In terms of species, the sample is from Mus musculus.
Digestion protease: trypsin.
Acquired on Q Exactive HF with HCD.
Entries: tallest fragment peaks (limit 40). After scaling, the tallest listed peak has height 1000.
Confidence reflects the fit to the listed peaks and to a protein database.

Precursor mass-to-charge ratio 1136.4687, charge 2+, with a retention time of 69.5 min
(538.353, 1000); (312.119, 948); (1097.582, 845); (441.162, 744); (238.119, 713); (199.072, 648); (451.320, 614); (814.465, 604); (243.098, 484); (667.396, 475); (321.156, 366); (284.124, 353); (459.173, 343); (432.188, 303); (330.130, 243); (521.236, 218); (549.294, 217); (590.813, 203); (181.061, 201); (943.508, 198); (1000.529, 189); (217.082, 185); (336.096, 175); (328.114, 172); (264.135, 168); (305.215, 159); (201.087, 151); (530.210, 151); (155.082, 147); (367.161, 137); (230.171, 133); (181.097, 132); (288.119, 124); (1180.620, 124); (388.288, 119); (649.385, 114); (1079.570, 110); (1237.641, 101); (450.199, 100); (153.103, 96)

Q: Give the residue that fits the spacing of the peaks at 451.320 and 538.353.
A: Measured gap 87.033 versus residue mass 87.032: a match to serine (S).

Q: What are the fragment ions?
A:
y1 +K(tmtpro) 451.32
y2 +S 538.35
y3 +E 667.40
y4 +F 814.47
y5 +E 943.51
y6 +G 1000.53
y7 +P 1097.58
b2 +(ac)-AE 243.10
b3 +S 330.13
b4 +E 459.17
b5 +A 530.21
y3-H2O 649.39
y7-H2O 1079.57
y8-H3PO4 1180.62
y8-H3PO4^2+ 590.81
y9-H3PO4 1237.64
b3-H2O 312.12
b4-H2O 441.16
PG internal 155.08
ES-H2O internal 199.07
EA internal 201.09
ES internal 217.08
PGE internal 284.12
SEA internal 288.12
T(ph)PG internal 336.10
intact tag 305.22

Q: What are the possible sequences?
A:
#1 (ac)-AESEAET(ph)PGT(ph)PGEFESK(tmtpro): very high, 99%

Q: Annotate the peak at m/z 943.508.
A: mz=943.508; ion=y5; description=the last 5 residues (EFESK), charge 1+

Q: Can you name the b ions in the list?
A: b2, b3, b4 and b5.